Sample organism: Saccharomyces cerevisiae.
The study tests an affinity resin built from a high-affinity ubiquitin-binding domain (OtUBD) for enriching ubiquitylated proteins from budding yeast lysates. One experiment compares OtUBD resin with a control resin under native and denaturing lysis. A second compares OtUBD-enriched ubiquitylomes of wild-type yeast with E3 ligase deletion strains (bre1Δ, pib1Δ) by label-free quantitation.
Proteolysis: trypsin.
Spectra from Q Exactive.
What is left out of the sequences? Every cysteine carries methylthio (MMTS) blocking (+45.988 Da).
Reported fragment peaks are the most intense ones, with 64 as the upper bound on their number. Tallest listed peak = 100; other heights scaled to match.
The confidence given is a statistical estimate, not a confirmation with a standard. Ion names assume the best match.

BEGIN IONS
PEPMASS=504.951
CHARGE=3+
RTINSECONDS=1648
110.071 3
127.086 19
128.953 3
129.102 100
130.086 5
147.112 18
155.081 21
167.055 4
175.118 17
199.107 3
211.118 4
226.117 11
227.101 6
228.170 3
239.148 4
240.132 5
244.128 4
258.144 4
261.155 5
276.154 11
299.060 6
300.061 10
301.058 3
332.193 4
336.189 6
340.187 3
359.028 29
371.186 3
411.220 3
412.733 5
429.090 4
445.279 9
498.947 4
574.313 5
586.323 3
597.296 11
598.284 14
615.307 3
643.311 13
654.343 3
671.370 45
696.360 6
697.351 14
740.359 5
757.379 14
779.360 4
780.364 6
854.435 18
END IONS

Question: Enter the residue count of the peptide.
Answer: A total of 13 residues.

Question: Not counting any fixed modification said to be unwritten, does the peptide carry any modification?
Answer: Nope.

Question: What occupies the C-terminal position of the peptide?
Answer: K (lysine).

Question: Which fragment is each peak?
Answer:
129.102 y1-H2O
130.086 y1-NH3
147.112 y1
239.148 b2-H2O
240.132 b2-NH3
244.128 y2-NH3
261.155 y2
332.193 y3
336.189 y6^2+
340.187 internal PEL
411.220 internal PELA
412.733 b7-H2O^2+
445.279 y4
498.947 precursor-H2O^3+
574.313 y5
597.296 b5-H2O
598.284 b5-NH3
615.307 b5
654.343 y6-NH3
671.370 y6
696.360 b6-H2O
697.351 b6-NH3

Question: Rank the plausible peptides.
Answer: QKKDDVKPELANK
ID confidence: secure
Lower-ranked matches: none close